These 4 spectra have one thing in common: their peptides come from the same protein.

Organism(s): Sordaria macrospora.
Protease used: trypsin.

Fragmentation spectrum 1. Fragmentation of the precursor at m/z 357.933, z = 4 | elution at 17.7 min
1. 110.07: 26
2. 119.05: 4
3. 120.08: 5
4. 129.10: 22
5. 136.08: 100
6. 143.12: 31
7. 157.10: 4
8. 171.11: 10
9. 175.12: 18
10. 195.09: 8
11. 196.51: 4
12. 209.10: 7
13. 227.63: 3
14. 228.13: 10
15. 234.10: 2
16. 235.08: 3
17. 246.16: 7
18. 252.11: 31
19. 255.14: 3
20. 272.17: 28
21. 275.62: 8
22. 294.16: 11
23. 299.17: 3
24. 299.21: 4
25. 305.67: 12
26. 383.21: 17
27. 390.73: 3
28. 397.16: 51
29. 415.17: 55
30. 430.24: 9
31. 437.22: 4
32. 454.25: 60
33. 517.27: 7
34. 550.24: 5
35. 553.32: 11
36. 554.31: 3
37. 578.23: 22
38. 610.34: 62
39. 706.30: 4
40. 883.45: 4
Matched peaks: 175.12 y1; 246.16 y2; 383.21 y3; 454.25 y4; 227.63 y4²⁺; 553.32 y5; 610.34 y6; 305.67 y6²⁺; 390.73 y8²⁺; 252.11 b2; 415.17 b3; 578.23 b4; 706.30 b6; 437.22 y4-NH3; 234.10 b2-H2O; 235.08 b2-NH3; 397.16 b3-H2O; 550.24 a4; 129.10 int GV-CO; 143.12 int GL-CO; 157.10 int GV; 171.11 int GL; 209.10 int AH; 228.13 int GLG; 299.17 int AGLG; 110.07 imm H; 136.08 imm Y
Match: HNYYAGLGVAHAR
Estimated confidence: 0.99
Probable second peptide in the scan: GHVFLSASPR, charge 3, m/z 357.53; its peaks: 195.09 b2; 272.17 y2; 294.16 b3; 430.24 y4; 517.27 y5; 554.31 b5

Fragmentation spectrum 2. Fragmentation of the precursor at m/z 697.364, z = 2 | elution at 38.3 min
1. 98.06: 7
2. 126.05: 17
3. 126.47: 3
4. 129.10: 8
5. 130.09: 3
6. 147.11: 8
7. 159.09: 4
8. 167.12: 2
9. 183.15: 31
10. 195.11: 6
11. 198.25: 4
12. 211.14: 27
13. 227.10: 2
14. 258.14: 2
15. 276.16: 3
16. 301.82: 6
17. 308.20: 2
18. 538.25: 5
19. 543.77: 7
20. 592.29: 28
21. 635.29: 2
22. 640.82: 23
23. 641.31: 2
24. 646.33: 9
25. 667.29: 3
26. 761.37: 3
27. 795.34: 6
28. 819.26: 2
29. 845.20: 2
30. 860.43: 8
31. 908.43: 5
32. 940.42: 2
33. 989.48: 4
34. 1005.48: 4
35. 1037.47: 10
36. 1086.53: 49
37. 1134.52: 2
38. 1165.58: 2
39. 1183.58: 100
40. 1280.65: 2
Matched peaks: 147.11 y1; 276.16 y2; 646.33 y5; 761.37 y6; 860.43 y7; 989.48 y8; 1086.53 y9; 543.77 y9²⁺; 1183.58 y10; 592.29 y10²⁺; 640.82 y11²⁺; 211.14 b2; 308.20 b3; 1005.48 b9; 129.10 y1-H2O; 130.09 y1-NH3; 258.14 y2-H2O; 1165.58 y10-H2O; 183.15 a2; 167.12 int PP-CO; 195.11 int PP; 227.10 int PE; 538.25 int PPEVD; 667.29 int PPEVDE
Match: IPPPEVDEQLEK
Estimated confidence: 0.99

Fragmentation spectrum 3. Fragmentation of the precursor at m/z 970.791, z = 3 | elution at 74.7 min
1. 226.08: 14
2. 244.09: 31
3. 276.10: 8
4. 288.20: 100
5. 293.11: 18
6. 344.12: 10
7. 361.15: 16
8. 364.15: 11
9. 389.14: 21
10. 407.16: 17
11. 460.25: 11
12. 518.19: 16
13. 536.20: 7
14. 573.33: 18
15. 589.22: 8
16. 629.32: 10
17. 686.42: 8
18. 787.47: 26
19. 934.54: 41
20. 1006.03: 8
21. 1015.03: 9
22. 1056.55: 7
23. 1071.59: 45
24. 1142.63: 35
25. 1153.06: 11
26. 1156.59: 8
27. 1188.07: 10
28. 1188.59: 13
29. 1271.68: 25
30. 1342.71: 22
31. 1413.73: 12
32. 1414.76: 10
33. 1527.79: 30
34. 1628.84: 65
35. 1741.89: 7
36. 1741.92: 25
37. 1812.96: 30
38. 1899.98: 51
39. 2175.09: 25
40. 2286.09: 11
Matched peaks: 288.20 y2; 460.25 y4; 573.33 y5; 686.42 y6; 787.47 y7; 934.54 y8; 1071.59 y9; 1142.63 y10; 1271.68 y11; 1342.71 y12; 1413.73 y13; 1527.79 y14; 1628.84 y15; 1741.92 y16; 1812.96 y17; 1899.98 y18; 2175.09 y20; 244.09 b2; 407.16 b3; 536.20 b4; 226.08 b2-H2O; 389.14 b3-H2O; 518.19 b4-H2O; 589.22 b5-H2O; 276.10 int M[Oxidation]Q; 293.11 int YE; 364.15 int YEA
Match: ENYEAEM[Oxidation]QSAITNAAEAHFTILGDIR
Estimated confidence: 0.99

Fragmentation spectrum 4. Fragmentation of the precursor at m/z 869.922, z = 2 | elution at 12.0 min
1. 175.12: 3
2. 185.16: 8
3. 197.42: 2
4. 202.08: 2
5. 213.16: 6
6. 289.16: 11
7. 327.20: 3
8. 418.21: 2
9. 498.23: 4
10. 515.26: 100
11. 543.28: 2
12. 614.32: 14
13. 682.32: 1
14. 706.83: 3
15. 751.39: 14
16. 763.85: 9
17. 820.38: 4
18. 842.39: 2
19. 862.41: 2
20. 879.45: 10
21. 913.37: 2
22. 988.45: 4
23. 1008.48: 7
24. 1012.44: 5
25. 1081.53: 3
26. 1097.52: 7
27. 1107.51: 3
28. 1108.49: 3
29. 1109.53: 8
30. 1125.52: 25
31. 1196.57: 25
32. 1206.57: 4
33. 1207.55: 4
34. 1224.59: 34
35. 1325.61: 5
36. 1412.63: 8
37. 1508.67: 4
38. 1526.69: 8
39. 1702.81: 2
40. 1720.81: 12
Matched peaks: 175.12 y1; 289.16 y2; 418.21 y3; 515.26 y4; 614.32 y5; 751.39 y6; 879.45 y7; 1008.48 y8; 1109.53 y9; 1196.57 y10; 1325.61 y11; 1412.63 y12; 706.83 y12²⁺; 1526.69 y13; 763.85 y13²⁺; 820.38 y14²⁺; 213.16 b2; 327.20 b3; 543.28 b5; 988.45 b9; 1125.52 b10; 1224.59 b11; 498.23 y4-NH3; 862.41 y7-NH3; 1508.67 y13-H2O; 842.39 b8-H2O; 1107.51 b10-H2O; 1108.49 b10-NH3; 1206.57 b11-H2O; 1207.55 b11-NH3; 185.16 a2; 1097.52 a10; 202.08 int NS
Match: VLNSESTEQHVPENR
Estimated confidence: 0.99

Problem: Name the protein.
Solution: Uncharacterized protein (SMACR_08016, A0A8S8ZWG8).

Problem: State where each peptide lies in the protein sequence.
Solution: VLNSESTEQHVPENR (359-373), IPPPEVDEQLEK (374-385), ENYEAEMQSAITNAAEAHFTILGDIR (505-530), HNYYAGLGVAHAR (1015-1027).

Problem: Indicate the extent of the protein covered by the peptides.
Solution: In residues: 66 of 1322, or 5%.